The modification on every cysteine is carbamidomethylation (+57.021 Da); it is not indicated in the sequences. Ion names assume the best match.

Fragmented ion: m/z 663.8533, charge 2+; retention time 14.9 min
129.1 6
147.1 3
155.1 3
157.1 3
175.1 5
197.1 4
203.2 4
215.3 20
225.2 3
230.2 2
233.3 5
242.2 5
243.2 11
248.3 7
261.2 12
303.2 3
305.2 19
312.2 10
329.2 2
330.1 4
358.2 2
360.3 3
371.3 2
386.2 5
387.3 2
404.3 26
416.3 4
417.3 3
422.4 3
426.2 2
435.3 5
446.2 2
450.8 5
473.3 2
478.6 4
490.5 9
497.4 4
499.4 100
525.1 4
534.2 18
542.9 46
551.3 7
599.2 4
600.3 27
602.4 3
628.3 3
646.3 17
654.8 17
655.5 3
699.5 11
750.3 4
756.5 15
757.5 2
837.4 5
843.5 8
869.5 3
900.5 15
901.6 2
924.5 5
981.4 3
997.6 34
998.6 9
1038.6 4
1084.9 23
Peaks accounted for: 147.1 [y1 +K], 303.2 [y2 +R], 416.3 [y3 +I], 602.4 [y5 +GE], 699.5 [y6 +P], 756.5 [y7 +G], 843.5 [y8 +S], 422.4 [y8++], 900.5 [y9 +G], 450.8 [y9++], 997.6 [y10 +P], 499.4 [y10++], 542.9 [y11++ +S], 243.2 [b2 +EI], 330.1 [b3 +S], 628.3 [b7], 129.1 [y1-H2O], 490.5 [y10-H2O++], 225.2 [b2-H2O], 312.2 [b3-H2O], 215.3 [a2], 600.3 [a7], 654.8 [parent-H2O++], 757.5 [y7 M+1], 901.6 [y9 M+1], 998.6 [y10 M+1]
Likeliest peptide: EISPGSGPGEIRK (confidence 99%)
Chemical formula: C56H95N17O20
Calculated mass: 1325.6939 Da
Backbone bonds with an ion: 10 of 12
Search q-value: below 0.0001
Protein's organism: Homo sapiens
Precursor neutral mass: 1325.692 Da
Order not shown by the fragments: E1-I2, G9-E10

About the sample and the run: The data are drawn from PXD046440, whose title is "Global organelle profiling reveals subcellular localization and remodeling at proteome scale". The study's record names Homo sapiens and Human coronavirus OC43. Conditions of this sample: strain: HEK293; material: cells. The digesting enzyme was trypsin. These are HCD spectra acquired on Orbitrap Fusion Lumos. Low-resolution MS/MS; allow 0.5 m/z on fragment masses.